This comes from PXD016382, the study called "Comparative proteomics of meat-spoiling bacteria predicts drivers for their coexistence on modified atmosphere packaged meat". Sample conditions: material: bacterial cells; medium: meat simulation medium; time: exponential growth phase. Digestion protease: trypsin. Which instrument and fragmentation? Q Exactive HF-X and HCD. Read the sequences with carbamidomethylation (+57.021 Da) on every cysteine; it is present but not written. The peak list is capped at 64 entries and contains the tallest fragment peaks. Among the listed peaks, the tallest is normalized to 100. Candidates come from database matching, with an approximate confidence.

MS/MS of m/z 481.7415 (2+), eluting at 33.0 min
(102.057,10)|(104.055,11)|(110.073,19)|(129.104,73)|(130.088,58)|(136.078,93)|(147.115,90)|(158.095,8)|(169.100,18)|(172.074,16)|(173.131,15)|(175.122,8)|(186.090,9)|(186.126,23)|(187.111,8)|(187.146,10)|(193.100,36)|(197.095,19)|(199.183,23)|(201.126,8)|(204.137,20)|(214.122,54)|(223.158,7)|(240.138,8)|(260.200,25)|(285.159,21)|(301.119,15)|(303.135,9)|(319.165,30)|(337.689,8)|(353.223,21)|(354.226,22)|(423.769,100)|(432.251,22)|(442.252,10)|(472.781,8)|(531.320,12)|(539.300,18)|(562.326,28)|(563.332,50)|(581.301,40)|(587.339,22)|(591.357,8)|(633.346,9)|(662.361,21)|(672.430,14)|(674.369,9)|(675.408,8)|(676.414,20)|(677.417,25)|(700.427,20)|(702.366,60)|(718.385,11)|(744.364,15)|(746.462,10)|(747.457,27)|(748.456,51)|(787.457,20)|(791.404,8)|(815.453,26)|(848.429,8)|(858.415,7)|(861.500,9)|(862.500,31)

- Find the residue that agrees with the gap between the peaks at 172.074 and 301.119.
  Taking the difference yields 129.045, in agreement with glutamate (E), residue mass 129.043.

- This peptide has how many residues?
  The peptide is 9 residues long.

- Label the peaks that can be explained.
  m/z 147.115: y1
m/z 129.104: y1-H2O
m/z 130.088: y1-NH3
m/z 319.165: y3
m/z 186.126: y2-H2O
m/z 432.251: y4
m/z 662.361: y6
m/z 204.137: y2
m/z 172.074: b2
m/z 301.119: b3
m/z 531.320: y5
m/z 104.055: imm. M
m/z 102.057: imm. E
m/z 848.429: y8
m/z 791.404: y7
m/z 187.111: y2-NH3

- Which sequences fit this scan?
  NGEMVLN(+0.98)GK, near certain, 99%

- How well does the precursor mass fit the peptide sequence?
  Theory gives m/z 481.7342; the error is then +15.1 ppm.